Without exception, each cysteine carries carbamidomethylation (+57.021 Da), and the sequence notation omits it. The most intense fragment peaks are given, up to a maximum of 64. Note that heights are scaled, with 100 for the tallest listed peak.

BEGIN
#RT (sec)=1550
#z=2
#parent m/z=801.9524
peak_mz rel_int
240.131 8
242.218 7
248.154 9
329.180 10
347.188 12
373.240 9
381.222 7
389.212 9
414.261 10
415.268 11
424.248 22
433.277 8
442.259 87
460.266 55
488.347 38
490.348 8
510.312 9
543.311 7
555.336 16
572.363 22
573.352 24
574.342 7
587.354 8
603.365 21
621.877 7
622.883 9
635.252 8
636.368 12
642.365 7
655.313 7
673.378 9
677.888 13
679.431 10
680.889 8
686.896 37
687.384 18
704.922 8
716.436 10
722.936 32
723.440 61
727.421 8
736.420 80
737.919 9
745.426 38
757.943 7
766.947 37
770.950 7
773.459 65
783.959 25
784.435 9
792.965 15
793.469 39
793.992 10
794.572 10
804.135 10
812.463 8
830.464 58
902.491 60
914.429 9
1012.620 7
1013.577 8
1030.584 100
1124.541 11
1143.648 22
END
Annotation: 603.37 y5, 716.44 y6, 773.46 y7, 902.49 y8, 1030.58 y9, 1143.65 y10, 572.36 y10^2+, 679.43 y12^2+, 722.94 y13^2+, 573.35 b6, 830.46 b8, 636.37 b12^2+, 686.90 b13^2+, 736.42 b14^2+, 1012.62 y9-H2O, 1013.58 y9-NH3, 757.94 y14-NH3^2+, 555.34 b6-H2O, 812.46 b8-H2O, 677.89 b13-H2O^2+, 727.42 b14-H2O^2+, 792.97 p-H2O^2+, 793.47 p-NH3^2+, 389.21 int(SSTI), 415.27 int(STII)
Potential peptides: {"ASSTIIKEGIDRTVL": "almost certain"}
Elemental formula: C69H123N19O24
Monoisotopic mass: 1601.8988 Da
Error: -5.4 ppm
Bonds covered: 11 of 14
From protein: S-arrestin (SAG, P10523)
Location: 311-325
Neutral mass: 1601.890 Da
Stretches of unproven order: A1-S2, T4-I5, D11-R12

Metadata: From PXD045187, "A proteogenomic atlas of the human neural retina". The sample was taken from Homo sapiens. Experimental condition: material: neural retina; clinical group: healthy (no visual impairment). The protein sample was treated with chymotrypsin for digestion. Spectrometer: timsTOF Pro 2.